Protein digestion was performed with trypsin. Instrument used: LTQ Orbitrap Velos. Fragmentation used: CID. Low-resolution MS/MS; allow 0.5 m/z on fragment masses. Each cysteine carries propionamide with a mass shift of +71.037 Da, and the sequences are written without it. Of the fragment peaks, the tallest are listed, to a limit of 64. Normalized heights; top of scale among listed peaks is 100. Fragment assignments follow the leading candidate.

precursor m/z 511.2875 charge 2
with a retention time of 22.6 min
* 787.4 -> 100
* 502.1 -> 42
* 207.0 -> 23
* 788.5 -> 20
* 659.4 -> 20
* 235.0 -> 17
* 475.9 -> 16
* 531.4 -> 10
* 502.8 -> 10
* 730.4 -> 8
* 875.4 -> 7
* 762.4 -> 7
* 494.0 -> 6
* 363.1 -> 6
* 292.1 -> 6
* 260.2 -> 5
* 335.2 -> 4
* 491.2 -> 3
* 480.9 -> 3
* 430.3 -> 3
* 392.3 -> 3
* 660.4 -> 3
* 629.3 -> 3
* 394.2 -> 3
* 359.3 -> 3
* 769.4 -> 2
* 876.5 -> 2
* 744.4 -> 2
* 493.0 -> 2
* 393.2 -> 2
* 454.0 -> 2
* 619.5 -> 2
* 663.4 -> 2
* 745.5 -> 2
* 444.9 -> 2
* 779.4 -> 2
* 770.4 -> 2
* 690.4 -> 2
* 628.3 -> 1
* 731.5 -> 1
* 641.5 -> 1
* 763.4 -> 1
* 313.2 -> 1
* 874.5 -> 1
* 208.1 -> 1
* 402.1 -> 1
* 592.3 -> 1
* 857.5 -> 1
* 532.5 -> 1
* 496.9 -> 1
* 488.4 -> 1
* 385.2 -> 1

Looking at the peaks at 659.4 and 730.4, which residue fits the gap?
Spacing 71.0 -> alanine (A), residue mass 71.0.

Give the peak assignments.
y2 260.2, y3 359.3, y4 430.3, y5 531.4, y6 659.4, y7 730.4, y8 787.4, y8^2+ 394.2, y9^2+ 475.9, b2 235.0, b3 292.1, b4 363.1, b5 491.2, b8 762.4, b9 875.4, y8-18 769.4, b8-18 744.4, a2 207.0, a4 335.2, parent-18^2+ 502.1, y5 iso1 532.5, y6 iso1 660.4, y7 iso1 731.5, b8 iso1 763.4, y8 iso1 788.5, b9 iso1 876.5

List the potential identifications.
* AYGAQTAVIK (confident)

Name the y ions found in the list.
y2, y3, y4, y5, y6, y7, y8 and y9.

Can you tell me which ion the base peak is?
m/z 787.4 = y8; the last 8 residues (GAQTAVIK), charge 1+.

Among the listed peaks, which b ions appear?
b2, b3, b4, b5, b8 and b9.

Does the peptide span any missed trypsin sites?
The peptide contains none.